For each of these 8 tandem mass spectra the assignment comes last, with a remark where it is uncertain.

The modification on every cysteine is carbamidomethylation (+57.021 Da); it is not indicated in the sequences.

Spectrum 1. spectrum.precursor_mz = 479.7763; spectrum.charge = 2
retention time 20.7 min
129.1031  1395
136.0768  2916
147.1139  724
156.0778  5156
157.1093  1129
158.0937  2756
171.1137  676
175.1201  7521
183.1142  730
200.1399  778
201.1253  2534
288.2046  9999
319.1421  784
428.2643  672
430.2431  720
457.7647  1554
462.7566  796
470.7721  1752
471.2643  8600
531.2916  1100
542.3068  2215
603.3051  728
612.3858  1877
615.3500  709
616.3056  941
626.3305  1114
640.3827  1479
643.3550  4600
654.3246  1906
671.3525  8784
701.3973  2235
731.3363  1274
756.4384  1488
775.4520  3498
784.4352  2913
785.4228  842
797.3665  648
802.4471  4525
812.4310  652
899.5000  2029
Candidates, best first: {"RTGINELR": 0.90}
Mass error: +2.6 ppm
Protein's organism: Trichoplusia ni
Peaks accounted for:
* 175.1201 = y1+
* 288.2046 = y2+
* 531.2916 = y4+
* 701.3973 = y6+
* 802.4471 = y7+
* 428.2643 = b4+
* 542.3068 = b5+
* 671.3525 = b6+
* 784.4352 = b7+
* 157.1093 = y1-H2O+
* 158.0937 = y1-NH3+
* 785.4228 = y7-NH3+
* 654.3246 = b6-NH3+
* 643.3550 = a6+
* 756.4384 = a7+
* 470.7721 = precursor-H2O++
* 471.2643 = precursor-NH3++
* 171.1137 = int. GI

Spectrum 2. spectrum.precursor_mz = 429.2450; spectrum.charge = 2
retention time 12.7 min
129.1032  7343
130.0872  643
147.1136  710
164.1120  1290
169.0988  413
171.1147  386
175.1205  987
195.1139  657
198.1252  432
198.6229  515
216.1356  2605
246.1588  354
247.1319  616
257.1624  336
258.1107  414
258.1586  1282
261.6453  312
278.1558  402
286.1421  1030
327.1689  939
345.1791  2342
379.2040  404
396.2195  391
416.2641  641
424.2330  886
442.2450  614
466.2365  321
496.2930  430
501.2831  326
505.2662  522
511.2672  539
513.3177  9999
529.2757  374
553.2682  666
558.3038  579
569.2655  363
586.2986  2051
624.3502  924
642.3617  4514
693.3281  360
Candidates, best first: {"SKEPAVAR": 0.85}
Mass error: -1.4 ppm
Protein's organism: Trichoplusia ni
Peaks accounted for:
* 175.1205 = y1+
* 246.1588 = y2+
* 416.2641 = y4+
* 513.3177 = y5+
* 257.1624 = y5++
* 642.3617 = y6+
* 216.1356 = b2+
* 345.1791 = b3+
* 496.2930 = y5-NH3+
* 624.3502 = y6-H2O+
* 198.1252 = b2-H2O+
* 327.1689 = b3-H2O+
* 169.0988 = int. PA
* 171.1147 = int. AV

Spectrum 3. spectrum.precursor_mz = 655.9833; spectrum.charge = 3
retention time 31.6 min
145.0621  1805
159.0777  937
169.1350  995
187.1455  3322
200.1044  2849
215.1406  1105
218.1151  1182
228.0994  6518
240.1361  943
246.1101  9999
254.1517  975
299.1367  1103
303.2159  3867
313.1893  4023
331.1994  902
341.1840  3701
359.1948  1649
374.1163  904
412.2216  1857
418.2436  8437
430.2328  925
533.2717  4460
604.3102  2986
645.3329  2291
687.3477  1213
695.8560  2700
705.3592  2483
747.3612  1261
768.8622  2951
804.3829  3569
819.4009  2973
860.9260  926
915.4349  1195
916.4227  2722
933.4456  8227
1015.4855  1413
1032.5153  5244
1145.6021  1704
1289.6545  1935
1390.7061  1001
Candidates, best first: none found

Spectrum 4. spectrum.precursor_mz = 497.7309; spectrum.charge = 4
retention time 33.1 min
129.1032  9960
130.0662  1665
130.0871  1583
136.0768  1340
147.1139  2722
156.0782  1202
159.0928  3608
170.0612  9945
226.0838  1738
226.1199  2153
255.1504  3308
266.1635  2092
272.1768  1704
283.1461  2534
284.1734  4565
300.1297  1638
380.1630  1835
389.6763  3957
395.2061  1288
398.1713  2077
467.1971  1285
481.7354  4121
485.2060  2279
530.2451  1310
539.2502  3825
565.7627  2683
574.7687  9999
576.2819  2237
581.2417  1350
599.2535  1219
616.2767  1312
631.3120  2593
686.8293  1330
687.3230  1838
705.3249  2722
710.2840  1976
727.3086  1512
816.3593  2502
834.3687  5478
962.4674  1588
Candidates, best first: unknown

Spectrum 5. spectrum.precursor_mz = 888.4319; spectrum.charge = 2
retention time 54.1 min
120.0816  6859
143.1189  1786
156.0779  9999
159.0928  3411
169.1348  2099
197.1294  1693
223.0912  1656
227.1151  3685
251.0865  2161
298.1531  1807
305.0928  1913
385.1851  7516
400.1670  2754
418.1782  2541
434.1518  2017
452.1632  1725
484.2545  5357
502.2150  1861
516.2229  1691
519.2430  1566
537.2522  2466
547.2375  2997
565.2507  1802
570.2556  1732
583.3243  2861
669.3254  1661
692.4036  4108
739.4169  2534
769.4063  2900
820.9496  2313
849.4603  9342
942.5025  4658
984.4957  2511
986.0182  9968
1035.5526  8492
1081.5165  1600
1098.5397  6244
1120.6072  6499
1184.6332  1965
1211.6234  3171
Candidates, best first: no reliable match

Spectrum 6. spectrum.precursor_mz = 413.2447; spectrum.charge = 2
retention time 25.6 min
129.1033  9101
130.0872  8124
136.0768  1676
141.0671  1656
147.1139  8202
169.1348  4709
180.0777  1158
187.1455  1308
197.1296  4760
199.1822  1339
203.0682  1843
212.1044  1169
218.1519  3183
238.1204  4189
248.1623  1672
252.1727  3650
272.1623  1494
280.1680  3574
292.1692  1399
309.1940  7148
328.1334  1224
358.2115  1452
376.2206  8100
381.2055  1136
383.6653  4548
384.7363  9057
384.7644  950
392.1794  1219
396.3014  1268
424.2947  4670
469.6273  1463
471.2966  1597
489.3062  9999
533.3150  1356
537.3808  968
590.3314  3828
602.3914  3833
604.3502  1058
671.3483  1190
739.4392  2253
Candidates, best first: no reliable match

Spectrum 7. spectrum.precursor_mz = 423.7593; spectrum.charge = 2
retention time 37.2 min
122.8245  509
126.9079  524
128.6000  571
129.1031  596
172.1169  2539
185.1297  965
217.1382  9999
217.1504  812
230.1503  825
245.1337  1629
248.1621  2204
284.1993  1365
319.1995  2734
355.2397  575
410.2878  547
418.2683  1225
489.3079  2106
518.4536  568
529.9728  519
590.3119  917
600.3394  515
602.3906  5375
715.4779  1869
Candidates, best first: {"MLLAVATK": 0.98}
Mass error: -0.5 ppm
Protein's organism: Trichoplusia ni
Peaks accounted for:
* 248.1621 = y2+
* 319.1995 = y3+
* 418.2683 = y4+
* 489.3079 = y5+
* 602.3906 = y6+
* 715.4779 = y7+
* 245.1337 = b2+
* 129.1031 = y1-H2O+
* 230.1503 = y2-H2O+
* 217.1382 = a2+
* 185.1297 = int. LA
* 284.1993 = int. LAV

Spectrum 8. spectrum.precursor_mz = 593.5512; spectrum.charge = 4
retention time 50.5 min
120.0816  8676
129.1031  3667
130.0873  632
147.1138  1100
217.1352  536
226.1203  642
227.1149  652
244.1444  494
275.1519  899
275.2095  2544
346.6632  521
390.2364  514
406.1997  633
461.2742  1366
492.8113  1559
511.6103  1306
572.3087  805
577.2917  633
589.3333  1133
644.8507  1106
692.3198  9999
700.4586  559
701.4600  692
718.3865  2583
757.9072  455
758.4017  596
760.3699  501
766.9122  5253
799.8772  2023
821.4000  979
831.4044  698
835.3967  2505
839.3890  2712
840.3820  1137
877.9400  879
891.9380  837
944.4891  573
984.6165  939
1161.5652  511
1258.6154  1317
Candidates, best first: no confident match

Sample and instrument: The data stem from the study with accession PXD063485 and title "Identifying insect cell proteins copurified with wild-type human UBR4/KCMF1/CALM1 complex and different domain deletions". Origin (species): Trichoplusia ni. Sample details: strain: High Five cells; material: purified recombinant human UBR4/KCMF1/CALM1 complex with copurified insect proteins; extract: HisTrap affinity and size-exclusion purification. Peptides were generated by digestion with trypsin. Peptides were fragmented with HCD and the spectra were recorded on Orbitrap Exploris 480.